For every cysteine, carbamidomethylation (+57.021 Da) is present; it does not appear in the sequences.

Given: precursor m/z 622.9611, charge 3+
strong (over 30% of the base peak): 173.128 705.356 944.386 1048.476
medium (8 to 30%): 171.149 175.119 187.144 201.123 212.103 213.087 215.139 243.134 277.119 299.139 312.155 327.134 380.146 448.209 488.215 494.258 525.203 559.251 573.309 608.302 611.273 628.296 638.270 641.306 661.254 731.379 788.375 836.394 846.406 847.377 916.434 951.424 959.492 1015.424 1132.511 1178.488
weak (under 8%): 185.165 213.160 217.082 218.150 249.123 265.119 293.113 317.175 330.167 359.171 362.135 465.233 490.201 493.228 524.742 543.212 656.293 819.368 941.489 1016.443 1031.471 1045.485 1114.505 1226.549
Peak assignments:
m/z 661.254: y5
m/z 944.386: y7 +PW
m/z 1015.424: y8 +A
m/z 1178.488: y9 +Y
m/z 201.123: b2 +TV
m/z 173.128: a2
Proposed sequence: TVLVEFYAPWCGHCK
Estimated confidence: highly likely, 90%
Formula: C86H123N21O22S2
Theoretical neutral mass: 1865.8593 Da
Precursor mass error: +1.2 ppm
Intensity explained: 20%
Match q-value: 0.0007
Source protein: protein disulfide-isomerase (g.27570, A0A1B6G600)
Observed mass: 1865.861 Da
Order not shown by the fragments: T1-V2, L3-F6, P9-W10, C11-K15
Probable co-eluting peptide: LSEYYYPDMPNFEAK (3+), giving y2 218.150, b3 330.167, b4 493.228, y4 494.258, y5 608.302, b5 656.293, y6 705.356, y7 836.394, y8 951.424, y9 1048.476

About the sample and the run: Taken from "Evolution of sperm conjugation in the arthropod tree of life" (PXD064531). Protein cleavage by trypsin. Data acquired on Orbitrap Fusion Lumos.